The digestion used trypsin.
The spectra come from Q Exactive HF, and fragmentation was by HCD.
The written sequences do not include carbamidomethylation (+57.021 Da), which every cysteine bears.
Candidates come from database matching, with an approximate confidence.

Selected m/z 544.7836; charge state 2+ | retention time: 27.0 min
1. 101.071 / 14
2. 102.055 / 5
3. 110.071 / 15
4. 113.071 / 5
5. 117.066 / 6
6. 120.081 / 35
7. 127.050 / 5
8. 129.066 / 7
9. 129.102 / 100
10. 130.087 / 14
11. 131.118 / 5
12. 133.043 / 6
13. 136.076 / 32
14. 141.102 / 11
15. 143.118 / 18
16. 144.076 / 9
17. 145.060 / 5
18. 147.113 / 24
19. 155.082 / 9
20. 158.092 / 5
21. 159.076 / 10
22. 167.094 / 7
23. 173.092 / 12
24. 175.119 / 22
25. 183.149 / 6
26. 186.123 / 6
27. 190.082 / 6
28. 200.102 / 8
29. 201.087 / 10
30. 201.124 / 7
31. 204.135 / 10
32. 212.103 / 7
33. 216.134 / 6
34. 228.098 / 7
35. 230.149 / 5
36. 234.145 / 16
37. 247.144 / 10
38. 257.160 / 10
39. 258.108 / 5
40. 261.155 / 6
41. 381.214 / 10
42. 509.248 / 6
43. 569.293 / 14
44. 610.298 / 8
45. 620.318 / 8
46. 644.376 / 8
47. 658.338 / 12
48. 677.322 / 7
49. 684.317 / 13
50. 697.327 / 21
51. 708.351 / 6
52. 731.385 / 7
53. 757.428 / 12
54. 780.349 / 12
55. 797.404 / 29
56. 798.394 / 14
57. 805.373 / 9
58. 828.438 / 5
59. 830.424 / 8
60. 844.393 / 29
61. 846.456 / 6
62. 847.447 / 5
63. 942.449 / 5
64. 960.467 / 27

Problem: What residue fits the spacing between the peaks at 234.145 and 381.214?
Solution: Spacing 147.069 -> phenylalanine (F), residue mass 147.068.

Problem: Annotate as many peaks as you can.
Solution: 147.113 y1+ +K; 234.145 y2+ +S; 381.214 y3+ +F; 569.293 y5+ +ST; 684.317 y6+ +D; 797.404 y7+ +L; 960.467 y8+ +Y; 708.351 b6+; 942.449 b8+ +FS; 129.102 y1-H2O+; 130.087 y1-NH3+; 216.134 y2-H2O+; 120.081 F immonium; 136.076 Y immonium

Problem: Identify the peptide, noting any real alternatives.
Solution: KYLDSTFSK (0.99)